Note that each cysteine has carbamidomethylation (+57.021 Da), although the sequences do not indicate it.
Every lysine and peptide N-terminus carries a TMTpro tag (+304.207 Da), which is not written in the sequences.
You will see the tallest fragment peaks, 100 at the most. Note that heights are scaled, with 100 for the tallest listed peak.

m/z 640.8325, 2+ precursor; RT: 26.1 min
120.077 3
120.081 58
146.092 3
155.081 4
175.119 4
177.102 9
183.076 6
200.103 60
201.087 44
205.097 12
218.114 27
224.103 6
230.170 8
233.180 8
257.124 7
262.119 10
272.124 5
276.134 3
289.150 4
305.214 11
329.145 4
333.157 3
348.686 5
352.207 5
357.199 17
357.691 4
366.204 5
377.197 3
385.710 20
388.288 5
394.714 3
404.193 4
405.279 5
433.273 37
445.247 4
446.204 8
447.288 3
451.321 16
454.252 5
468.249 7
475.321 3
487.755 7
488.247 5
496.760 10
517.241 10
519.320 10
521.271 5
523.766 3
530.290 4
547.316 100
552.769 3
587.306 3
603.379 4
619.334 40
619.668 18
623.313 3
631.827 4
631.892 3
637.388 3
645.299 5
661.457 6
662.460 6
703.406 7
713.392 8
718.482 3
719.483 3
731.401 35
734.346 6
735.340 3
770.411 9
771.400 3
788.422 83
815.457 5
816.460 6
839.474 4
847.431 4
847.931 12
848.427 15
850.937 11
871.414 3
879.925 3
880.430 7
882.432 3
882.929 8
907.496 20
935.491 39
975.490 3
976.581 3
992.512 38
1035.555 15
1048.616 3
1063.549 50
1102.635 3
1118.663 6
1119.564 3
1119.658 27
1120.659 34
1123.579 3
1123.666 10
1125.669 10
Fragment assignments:
mz,ion
120.08,Imm-F
177.10,int. GF-CO
200.10,y2-H2O
201.09,y2-NH3
205.10,int. GF
218.11,y2
257.12,int. GAQ
262.12,int. GFG
272.12,y3-NH3
276.13,int. FGA
289.15,y3
305.21,tag ion
329.15,y4-NH3
333.16,int. GFGA
404.19,int. FGAQ
405.28,a1
433.27,b1
446.20,int. PSGFG
517.24,int. PSGFGA
519.32,a2
530.29,b2-NH3
547.32,b2
631.83,p-H2O^2+
703.41,a4
713.39,b4-H2O
731.40,b4
734.35,y8
770.41,b5-H2O
771.40,b5-NH3
788.42,b5
907.50,a6
935.49,b6
975.49,b7-NH3
992.51,b7
1035.56,a8
1063.55,b8
Peptide candidates: {"QNPSGFGAQA": "very high, 99%"}
PTMs: only the fixed ones
Formula: C49[13C]7H86N14[15N]2O18
Calculated monoisotopic mass: 1279.6482 Da
Intensity explained: 62%
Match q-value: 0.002
Protein's organism: Mus musculus
Observed mass: 1279.650 Da
Order not shown by the fragments: P3-S4, Q9-A10

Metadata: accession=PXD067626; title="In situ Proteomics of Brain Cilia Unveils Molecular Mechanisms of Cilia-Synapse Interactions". Sample source (organism): Mus musculus. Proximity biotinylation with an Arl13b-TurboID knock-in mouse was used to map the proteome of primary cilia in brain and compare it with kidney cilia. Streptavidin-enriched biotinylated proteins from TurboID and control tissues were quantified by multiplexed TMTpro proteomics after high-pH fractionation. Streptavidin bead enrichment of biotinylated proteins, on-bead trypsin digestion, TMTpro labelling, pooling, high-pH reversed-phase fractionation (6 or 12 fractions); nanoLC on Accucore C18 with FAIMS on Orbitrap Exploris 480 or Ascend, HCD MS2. The proteins were cleaved with trypsin. Fragmentation by HCD.